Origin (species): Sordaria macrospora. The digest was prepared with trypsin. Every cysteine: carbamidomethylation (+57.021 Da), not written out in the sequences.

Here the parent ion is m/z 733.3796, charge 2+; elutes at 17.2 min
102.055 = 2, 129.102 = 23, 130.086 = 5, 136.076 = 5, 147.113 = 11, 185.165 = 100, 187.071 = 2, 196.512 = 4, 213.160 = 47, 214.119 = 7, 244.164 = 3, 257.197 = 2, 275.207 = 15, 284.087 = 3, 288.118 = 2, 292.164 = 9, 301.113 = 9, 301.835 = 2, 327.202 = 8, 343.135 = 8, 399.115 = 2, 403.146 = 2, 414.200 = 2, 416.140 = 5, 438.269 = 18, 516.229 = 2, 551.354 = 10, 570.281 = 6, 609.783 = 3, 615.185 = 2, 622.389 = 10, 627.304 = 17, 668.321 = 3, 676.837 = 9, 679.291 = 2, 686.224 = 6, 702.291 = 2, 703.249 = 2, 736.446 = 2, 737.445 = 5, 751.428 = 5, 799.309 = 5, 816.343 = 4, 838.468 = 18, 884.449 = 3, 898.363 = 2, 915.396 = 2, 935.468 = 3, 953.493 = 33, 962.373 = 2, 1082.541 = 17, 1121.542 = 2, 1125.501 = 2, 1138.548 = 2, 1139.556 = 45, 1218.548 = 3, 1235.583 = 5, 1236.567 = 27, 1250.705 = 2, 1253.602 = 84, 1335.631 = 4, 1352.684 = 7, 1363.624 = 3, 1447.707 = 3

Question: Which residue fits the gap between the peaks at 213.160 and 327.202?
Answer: The spacing comes out at 114.042. That corresponds to asparagine (N), residue mass 114.043.

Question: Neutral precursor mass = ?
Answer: Computed: 1464.745 Da. Method: (m/z − 1.00728) × 2.

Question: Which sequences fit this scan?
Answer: IVNGEDSEALYKK, probability 99%

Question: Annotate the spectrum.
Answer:
immonium E	102.055
y1-H2O	129.102
y1-NH3	130.086
immonium Y	136.076
y1	147.113
a2	185.165
internal GE	187.071
b2	213.160
internal VN	214.119
y2-H2O	257.197
y2	275.207
internal SEA	288.118
internal YK	292.164
internal NGE	301.113
b3	327.202
internal DSEA	403.146
internal NGED	416.140
y3	438.269
y4	551.354
y10²⁺	570.281
y5	622.389
y11²⁺	627.304
y12-NH3²⁺	668.321
y12²⁺	676.837
y6	751.428
y7	838.468
b9	915.396
y8	953.493
y9	1082.541
y10-H2O	1121.542
y10	1139.556
y11-H2O	1235.583
y11-NH3	1236.567
y11	1253.602
y12-NH3	1335.631

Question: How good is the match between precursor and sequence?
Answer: The calculated m/z equals 733.3803; accordingly, the error equals -0.9 ppm.

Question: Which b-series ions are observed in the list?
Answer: b2, b3 and b9.

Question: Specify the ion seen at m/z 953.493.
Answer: The ion y8 accounts for m/z 953.493: the last 8 residues (DSEALYKK), charge 1+.